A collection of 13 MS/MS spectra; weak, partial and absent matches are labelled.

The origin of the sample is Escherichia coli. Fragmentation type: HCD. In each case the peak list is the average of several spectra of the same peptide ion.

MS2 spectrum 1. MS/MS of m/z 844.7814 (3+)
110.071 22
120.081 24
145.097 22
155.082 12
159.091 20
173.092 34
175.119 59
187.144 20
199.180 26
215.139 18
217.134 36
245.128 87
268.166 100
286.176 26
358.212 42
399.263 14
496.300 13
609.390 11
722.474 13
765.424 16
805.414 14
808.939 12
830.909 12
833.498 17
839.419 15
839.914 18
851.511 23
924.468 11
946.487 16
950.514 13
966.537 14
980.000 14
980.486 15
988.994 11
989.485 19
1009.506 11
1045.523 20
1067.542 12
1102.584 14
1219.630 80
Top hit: ATLLIETLPAVFQMDEILHALR + a potassium ion in place of a proton (+37.956 Da) (site open) [probable, 90%]
Species: Escherichia coli
Peak labels: [(110.071, "immonium H"), (120.081, "immonium F"), (145.097, "a2"), (155.082, "b2-H2O"), (173.092, "b2"), (175.119, "y1"), (187.144, "internal TL-CO"), (215.139, "internal TL"), (268.166, "b3-H2O"), (286.176, "b3"), (399.263, "b4"), (496.300, "y4"), (609.390, "y5"), (722.474, "y6"), (830.909, "y14-NH3 2+"), (833.498, "y7-H2O"), (839.419, "y14 2+"), (839.914, "y14 2+ M+1"), (851.511, "y7"), (946.487, "y16 2+"), (1067.542, "y18 2+")]

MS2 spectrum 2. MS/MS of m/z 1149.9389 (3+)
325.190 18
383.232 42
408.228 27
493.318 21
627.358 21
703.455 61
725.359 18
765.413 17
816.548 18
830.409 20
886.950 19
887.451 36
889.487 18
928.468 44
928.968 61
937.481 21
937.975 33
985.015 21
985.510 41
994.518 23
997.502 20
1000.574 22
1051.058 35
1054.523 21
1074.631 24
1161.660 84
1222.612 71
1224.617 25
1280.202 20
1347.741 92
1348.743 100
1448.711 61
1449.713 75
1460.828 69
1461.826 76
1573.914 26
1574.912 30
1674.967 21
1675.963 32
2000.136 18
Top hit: YLHTLHTMGPAPEPN(deam)LTILWSEELPIAFKK [probable, 90%]
Species: Escherichia coli
Order not shown by the fragments: Y1-H6, T7-M8, P10-A11, P12-E13, P14-L16, P25-I26, A27-K30
Peak labels: [(493.318, "y4"), (703.455, "y6"), (765.413, "b6"), (816.548, "y7"), (887.451, "b16 2+"), (928.968, "b17-H2O 2+"), (937.975, "b17 2+"), (985.510, "b18-H2O 2+"), (994.518, "b18 2+"), (997.502, "b8"), (1000.574, "y17 2+"), (1051.058, "b19 2+"), (1054.523, "b9"), (1074.631, "y9"), (1161.660, "y10"), (1222.612, "b11"), (1347.741, "y11"), (1348.743, "y11 M+1"), (1448.711, "b13"), (1449.713, "b13 M+1"), (1460.828, "y12"), (1461.826, "y12 M+1"), (1573.914, "y13"), (1574.912, "y13 M+1"), (1674.967, "y14"), (1675.963, "y14 M+1"), (2000.136, "y17")]

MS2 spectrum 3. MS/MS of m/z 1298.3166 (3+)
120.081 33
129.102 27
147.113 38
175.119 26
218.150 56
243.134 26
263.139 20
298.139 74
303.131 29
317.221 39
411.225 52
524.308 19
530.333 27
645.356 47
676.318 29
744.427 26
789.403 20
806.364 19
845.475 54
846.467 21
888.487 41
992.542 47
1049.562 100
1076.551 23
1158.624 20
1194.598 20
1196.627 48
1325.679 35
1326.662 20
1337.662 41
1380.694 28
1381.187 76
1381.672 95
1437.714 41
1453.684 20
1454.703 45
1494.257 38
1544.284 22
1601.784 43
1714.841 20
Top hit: YVGLNGAIVGMTTFGESAPAELLFEEFGFTVDNVVAK [probable, 90%]
Species: Escherichia coli
Order not shown by the fragments: Y1-V2, G3-L22, N33-V34
Peak labels: [(120.081, "immonium F"), (129.102, "y1-H2O"), (147.113, "y1"), (218.150, "y2"), (243.134, "internal EL"), (263.139, "b2"), (298.139, "internal PAE"), (317.221, "y3"), (411.225, "internal PAEL"), (524.308, "internal PAELL"), (530.333, "y5"), (645.356, "y6"), (744.427, "y7"), (845.475, "y8"), (846.467, "y8 M+1"), (992.542, "y9"), (1049.562, "y10"), (1196.627, "y11"), (1325.679, "y12"), (1326.662, "y12 M+1"), (1437.714, "y13-NH3"), (1454.703, "y13"), (1601.784, "y14"), (1714.841, "y15")]

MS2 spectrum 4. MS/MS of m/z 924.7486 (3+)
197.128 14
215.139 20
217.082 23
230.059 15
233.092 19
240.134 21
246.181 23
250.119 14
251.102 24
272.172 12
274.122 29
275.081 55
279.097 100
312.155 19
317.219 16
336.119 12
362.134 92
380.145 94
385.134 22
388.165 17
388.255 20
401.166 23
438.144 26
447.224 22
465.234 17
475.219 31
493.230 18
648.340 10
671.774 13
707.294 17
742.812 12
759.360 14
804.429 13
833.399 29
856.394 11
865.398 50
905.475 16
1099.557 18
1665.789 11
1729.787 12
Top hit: YDTIIC(cam)NYPN(deam)GDM(ox)VGHTGVMEAAVK [confident, 99%]
Species: Escherichia coli
Order not shown by the fragments: Y1-D2, I5-Y8, P9-N10, G11-V14, G15-H16, G18-V19, M20-E21, V24-K25
Peak labels: [(197.128, "internal TI-H2O"), (215.139, "internal TI"), (217.082, "internal DT"), (246.181, "y2"), (251.102, "a2"), (274.122, "internal IC(cam)"), (275.081, "internal C(cam)N"), (279.097, "b2"), (317.219, "y3"), (362.134, "b3-H2O"), (380.145, "b3"), (385.134, "internal PN(deam)GD"), (388.165, "internal IC(cam)N"), (388.255, "y4"), (438.144, "internal C(cam)NY"), (465.234, "a4"), (475.219, "b4-H2O"), (493.230, "b4"), (648.340, "y6"), (759.360, "y15 2+"), (804.429, "y8"), (833.399, "y17-CH4SO 2+"), (856.394, "y17-H2O 2+"), (865.398, "y17 2+"), (905.475, "y9"), (1099.557, "y11"), (1665.789, "y17-CH4SO"), (1729.787, "y17")]

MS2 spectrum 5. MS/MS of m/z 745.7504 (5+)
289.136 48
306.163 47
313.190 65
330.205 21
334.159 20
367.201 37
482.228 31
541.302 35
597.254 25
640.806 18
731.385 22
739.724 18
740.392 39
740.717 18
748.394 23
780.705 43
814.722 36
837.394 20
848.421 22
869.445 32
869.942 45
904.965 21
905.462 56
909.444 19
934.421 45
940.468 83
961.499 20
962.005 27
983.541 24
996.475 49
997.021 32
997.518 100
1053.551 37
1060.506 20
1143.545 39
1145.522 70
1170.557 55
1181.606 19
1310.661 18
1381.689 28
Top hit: WFN(deam)ADKGFGFITPDDGSKDVFVHFSAIQN(deam)DGYK [probable, 90%]
Species: Escherichia coli
Order not shown by the fragments: W1-F2, N3-T12, P13-V22, A26-Q28, G31-K33
Peak labels: [(306.163, "a2"), (313.190, "internal AIQ"), (334.159, "b2"), (367.201, "y3"), (482.228, "y4"), (597.254, "y5"), (640.806, "y11 2+"), (780.705, "y21 3+"), (909.444, "y8"), (996.475, "y9"), (1143.545, "y10"), (1170.557, "y21 2+")]

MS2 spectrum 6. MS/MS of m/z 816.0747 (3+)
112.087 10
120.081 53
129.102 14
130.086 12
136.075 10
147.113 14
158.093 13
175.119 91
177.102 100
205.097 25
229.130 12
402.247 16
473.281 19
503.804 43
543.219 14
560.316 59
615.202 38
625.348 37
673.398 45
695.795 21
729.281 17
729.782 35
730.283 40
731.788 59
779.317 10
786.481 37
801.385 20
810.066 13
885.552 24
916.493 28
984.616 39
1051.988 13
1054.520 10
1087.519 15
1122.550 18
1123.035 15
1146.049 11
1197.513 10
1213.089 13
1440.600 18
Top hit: GFSGEDATPALEGAD(co2)VVLISAGVAR [probable, 90%]
Species: Escherichia coli
Order not shown by the fragments: G1-F2, S3-D15, G22-A24
Peak labels: [(112.087, "immonium R-NH3"), (120.081, "immonium F"), (158.093, "y1-NH3"), (175.119, "y1"), (177.102, "a2"), (205.097, "b2"), (229.130, "y2-NH3"), (402.247, "y4"), (473.281, "y5"), (560.316, "y6"), (673.398, "y7"), (786.481, "y8"), (810.066, "precursor-H2O 3+"), (885.552, "y9"), (984.616, "y10")]

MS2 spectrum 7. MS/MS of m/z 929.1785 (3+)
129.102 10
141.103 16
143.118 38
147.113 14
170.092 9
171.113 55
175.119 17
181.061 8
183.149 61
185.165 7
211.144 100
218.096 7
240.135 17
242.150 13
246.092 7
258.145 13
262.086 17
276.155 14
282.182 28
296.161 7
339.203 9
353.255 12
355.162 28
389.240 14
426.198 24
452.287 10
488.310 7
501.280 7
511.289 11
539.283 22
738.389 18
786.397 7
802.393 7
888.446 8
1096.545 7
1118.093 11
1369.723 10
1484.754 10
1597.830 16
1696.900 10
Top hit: AVAPLVPAADALVLDSTTLSIEQVIEK plus a sodium ion in place of a proton (+21.982 Da), site not determined [confident, 99%]
Species: Escherichia coli
Peak labels: [(129.102, "y1-H2O"), (143.118, "a2"), (147.113, "y1"), (171.113, "b2"), (240.135, "internal PAA"), (242.150, "b3"), (258.145, "y2-H2O"), (276.155, "y2"), (282.182, "internal APL"), (339.203, "b4"), (355.162, "internal PAAD"), (389.240, "y3"), (426.198, "internal PAADA"), (452.287, "b5"), (488.310, "y4"), (539.283, "internal PAADAL"), (1118.093, "y21 2+"), (1369.723, "y12"), (1484.754, "y13"), (1597.830, "y14"), (1696.900, "y15")]

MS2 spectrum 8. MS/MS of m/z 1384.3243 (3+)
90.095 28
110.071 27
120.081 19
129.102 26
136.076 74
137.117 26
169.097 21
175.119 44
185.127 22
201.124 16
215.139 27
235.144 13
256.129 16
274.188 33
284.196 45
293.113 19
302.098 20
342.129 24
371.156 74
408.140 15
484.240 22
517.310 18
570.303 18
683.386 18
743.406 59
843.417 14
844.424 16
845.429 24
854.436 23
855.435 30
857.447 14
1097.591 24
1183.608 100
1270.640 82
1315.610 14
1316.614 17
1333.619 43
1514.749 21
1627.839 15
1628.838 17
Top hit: YVIGHLC(cam)SSSTQ(deam)PASDIYEDEGILMISPGATNPELTQR [probable, 90%]
Species: Escherichia coli
Order not shown by the fragments: Y1-H5, S8-I23, M25-I26, P28-T31, P33-E34, L35-Q37
Peak labels: [(110.071, "immonium H"), (136.076, "immonium Y"), (169.097, "internal PA"), (175.119, "y1"), (201.124, "internal IS"), (215.139, "internal LT"), (235.144, "a2"), (256.129, "internal PAS"), (284.196, "internal GIL"), (293.113, "internal YE"), (302.098, "internal DEG"), (371.156, "internal PASD"), (408.140, "internal YED"), (484.240, "internal PASDI"), (517.310, "y4"), (570.303, "b5"), (683.386, "b6"), (743.406, "y6"), (843.417, "b7"), (857.447, "y7"), (1183.608, "y11"), (1270.640, "y12"), (1514.749, "y14"), (1627.839, "y15"), (1628.838, "y15 M+1")]

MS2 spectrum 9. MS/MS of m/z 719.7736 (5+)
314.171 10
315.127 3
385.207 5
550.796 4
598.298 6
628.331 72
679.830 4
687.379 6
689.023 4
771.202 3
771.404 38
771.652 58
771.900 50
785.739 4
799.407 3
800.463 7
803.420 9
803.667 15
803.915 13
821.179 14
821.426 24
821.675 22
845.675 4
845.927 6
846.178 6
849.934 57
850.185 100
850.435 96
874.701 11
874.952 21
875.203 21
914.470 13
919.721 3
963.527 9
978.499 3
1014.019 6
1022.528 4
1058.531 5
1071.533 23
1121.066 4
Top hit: VVDAQPMRFPVQYVNRPNLDFRGYAGTLASGR [possible, 60%] or something unlisted [possible, 40%]
Peak labels: [(314.171, "b3"), (385.207, "b4"), (628.331, "y12 2+"), (785.739, "y21 3+"), (799.407, "y15 2+")]

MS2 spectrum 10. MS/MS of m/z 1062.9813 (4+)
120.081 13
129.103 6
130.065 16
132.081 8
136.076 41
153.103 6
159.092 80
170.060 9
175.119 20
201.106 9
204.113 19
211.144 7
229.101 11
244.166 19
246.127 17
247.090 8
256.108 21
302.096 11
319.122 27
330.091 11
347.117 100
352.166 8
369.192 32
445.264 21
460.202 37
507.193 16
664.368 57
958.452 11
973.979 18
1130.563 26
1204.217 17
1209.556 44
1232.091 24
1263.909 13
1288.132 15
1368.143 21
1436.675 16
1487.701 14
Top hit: WC(cam)IYPMYDFTHC(cam)ISDALEGITHSLC(cam)TLEFQDNRR [probable, 90%]
Species: Escherichia coli
Order not shown by the fragments: W1-C2, P5-T10, I13-D15, A16-E18, G19-D31, N32-R33
Peak labels: [(120.081, "immonium F"), (136.076, "immonium Y"), (159.092, "immonium W"), (175.119, "y1"), (201.106, "internal PM-CO"), (229.101, "internal PM"), (319.122, "a2"), (347.117, "b2"), (445.264, "y3"), (460.202, "b3"), (507.193, "internal PMYD"), (973.979, "y16 2+"), (1130.563, "y19 2+"), (1209.556, "y30 3+"), (1263.909, "y31 3+"), (1288.132, "y22 2+"), (1368.143, "y23 2+"), (1436.675, "y24 2+")]

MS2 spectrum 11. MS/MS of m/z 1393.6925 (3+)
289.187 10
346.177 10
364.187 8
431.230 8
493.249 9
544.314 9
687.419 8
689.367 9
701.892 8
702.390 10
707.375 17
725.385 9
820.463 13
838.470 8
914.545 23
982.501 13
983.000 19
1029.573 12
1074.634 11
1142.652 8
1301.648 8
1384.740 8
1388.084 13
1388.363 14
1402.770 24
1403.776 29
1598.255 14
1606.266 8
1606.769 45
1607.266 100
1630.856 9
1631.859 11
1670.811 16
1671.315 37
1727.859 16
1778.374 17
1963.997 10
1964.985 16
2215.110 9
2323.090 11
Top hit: YLSFLTLKPTMYIAN(deam)VNEDGFENN(deam)PYLDQVREIAAK [unlikely, 30%] or YLSFLTLKPTMYIAN(deam)VN(deam)EDGFENNPYLDQVREIAAK [unlikely, 25%] or YLSFLTLKPTMYIAN(deam)VNEDGFEN(deam)NPYLDQVREIAAK [unlikely, 15%] or YLSFLTLKPTMYIANVN(deam)EDGFENN(deam)PYLDQVREIAAK [unlikely, 10%] or something unlisted [unlikely, 20%]
Species: Escherichia coli
Peak labels (top candidate): [(289.187, "y3"), (346.177, "b3-H2O"), (364.187, "b3"), (493.249, "b4-H2O"), (687.419, "y6"), (701.892, "y12 2+"), (702.390, "y12 2+ M+1"), (707.375, "b6-H2O"), (725.385, "b6"), (820.463, "b7-H2O"), (838.470, "b7"), (914.545, "y8"), (983.000, "y17 2+"), (1029.573, "y9"), (1142.652, "y10"), (1301.648, "y34 3+"), (1384.740, "y12-H2O"), (1402.770, "y12"), (1403.776, "y12 M+1"), (1598.255, "y28-H2O 2+"), (1607.266, "y28 2+"), (1631.859, "y14"), (1671.315, "y29 2+"), (1727.859, "y30 2+"), (1778.374, "y31 2+"), (1964.985, "y17"), (2215.110, "b19"), (2323.090, "y20")]

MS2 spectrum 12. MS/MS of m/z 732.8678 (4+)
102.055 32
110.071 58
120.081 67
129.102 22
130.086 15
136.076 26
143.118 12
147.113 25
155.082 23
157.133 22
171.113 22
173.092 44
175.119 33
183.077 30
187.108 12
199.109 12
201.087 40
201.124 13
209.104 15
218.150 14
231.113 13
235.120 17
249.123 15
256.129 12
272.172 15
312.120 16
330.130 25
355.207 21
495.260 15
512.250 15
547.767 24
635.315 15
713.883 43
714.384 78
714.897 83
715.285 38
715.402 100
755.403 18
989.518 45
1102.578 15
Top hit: EAEFPTGIM(ox)LQQHAIAIPHC(cam)EAIHAK [possible, 60%] or something unlisted [possible, 40%]
Peak labels: [(102.055, "a1"), (110.071, "immonium H"), (120.081, "immonium F"), (129.102, "y1-H2O"), (130.086, "y1-NH3"), (147.113, "y1"), (173.092, "a2"), (183.077, "b2-H2O"), (201.087, "b2"), (201.124, "y2-NH3"), (218.150, "y2"), (256.129, "internal PTG"), (312.120, "b3-H2O"), (330.130, "b3"), (355.207, "y3")]

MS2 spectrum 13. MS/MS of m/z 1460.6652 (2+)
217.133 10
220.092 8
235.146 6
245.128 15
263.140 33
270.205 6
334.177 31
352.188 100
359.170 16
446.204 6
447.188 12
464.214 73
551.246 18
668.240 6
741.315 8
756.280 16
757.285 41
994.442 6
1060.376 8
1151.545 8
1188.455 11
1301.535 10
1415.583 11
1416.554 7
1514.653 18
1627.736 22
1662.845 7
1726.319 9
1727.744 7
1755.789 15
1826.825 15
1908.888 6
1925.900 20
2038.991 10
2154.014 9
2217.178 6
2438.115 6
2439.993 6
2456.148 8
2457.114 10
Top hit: YATDDNNHEGALNVIQAVLDN(deam)TSPFNS [confident, 99%]
Species: Escherichia coli
Order not shown by the fragments: Y1-A11, N21-T22, P24-F25, N26-S27
Peak labels: [(217.133, "internal PF-CO"), (220.092, "y2"), (245.128, "internal PF"), (359.170, "internal PFN"), (446.204, "y4-H2O"), (447.188, "y4-NH3"), (464.214, "y4"), (551.246, "y5"), (1188.455, "b11"), (1301.535, "b12"), (1415.583, "b13"), (1514.653, "b14"), (1627.736, "b15"), (1755.789, "b16"), (1826.825, "b17"), (1908.888, "b18-NH3"), (1925.900, "b18"), (2038.991, "b19"), (2154.014, "b20"), (2457.114, "b23")]